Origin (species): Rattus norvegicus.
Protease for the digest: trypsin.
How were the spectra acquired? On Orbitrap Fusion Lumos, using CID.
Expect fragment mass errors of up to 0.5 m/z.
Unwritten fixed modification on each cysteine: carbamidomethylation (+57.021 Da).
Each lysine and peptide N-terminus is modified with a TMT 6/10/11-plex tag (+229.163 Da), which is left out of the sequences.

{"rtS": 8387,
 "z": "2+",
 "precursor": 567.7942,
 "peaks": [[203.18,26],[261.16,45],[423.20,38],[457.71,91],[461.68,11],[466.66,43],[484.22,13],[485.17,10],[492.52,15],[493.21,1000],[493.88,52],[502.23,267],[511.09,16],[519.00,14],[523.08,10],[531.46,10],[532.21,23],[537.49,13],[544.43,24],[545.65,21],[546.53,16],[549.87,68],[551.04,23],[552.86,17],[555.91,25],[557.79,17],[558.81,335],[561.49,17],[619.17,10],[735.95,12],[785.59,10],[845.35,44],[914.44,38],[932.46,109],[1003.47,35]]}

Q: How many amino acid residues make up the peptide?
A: 9 residues.

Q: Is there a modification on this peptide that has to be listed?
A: No modification to report.

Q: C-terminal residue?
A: The residue is leucine or isoleucine (L/I).

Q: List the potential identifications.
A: NLSDDASAL
Est. probability: 0.99

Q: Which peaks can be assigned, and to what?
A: y2+ at 203.18; b3+ at 544.43; prec-H2O++ at 558.81; b6+ at 845.35; b7-H2O+ at 914.44; b7+ at 932.46; b8+ at 1003.47

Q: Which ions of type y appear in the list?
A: y2.